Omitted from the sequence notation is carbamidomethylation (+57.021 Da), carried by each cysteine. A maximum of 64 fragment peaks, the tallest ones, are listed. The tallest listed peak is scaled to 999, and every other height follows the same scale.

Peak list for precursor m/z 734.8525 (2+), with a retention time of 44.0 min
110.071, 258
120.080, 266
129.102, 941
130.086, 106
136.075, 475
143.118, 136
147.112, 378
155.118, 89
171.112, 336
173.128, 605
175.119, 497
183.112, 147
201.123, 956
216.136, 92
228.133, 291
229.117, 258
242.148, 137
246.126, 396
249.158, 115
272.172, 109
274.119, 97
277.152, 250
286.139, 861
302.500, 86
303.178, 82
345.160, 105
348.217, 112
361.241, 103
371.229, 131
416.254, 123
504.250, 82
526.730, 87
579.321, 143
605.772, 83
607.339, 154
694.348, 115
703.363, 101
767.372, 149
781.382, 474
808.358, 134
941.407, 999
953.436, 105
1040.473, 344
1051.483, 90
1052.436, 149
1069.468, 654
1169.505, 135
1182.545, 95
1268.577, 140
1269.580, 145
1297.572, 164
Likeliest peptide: TVVESADCPYSLK, firm
Chemical formula: C63H101N15O23S
Theoretical neutral mass: 1467.6915 Da
Mass error: -0.7 ppm
Intensity explained: 44%
Cleavages seen: 7 of 12
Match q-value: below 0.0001
Protein: F-box domain-containing protein (A0A7M7GIM2)
Position in protein: 218-230
Organism: Nasonia vitripennis
Order taken from the database: T1-V2, A6-D7, P9-L12
Fragment matches: 129.102 is y1-H2O | 130.086 is y1-NH3 | 136.075 is imm Y | 147.112 is y1 | 173.128 is a2 | 183.112 is b2-H2O | 201.123 is b2 | 607.339 is y5 | 767.372 is y6 | 941.407 is b9-H2O | 953.436 is y8 | 1040.473 is y9 | 1169.505 is y10 | 1268.577 is y11 | 1269.580 is y11 M+1
Looks chimeric with: VADLQCSDYIQR/2 at m/z 734.35, with 171.112 is b2 | 175.119 is y1 | 286.139 is b3 | 303.178 is y2 | 579.321 is y4 | 694.348 is y5 | 781.382 is y6 | 1052.436 is b9 | 1069.468 is y8 | 1182.545 is y9 | 1297.572 is y10

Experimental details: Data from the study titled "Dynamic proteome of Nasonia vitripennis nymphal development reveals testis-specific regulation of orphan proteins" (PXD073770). Organism of origin: Nasonia vitripennis. Digest: trypsin. The instrument used was Q Exactive HF.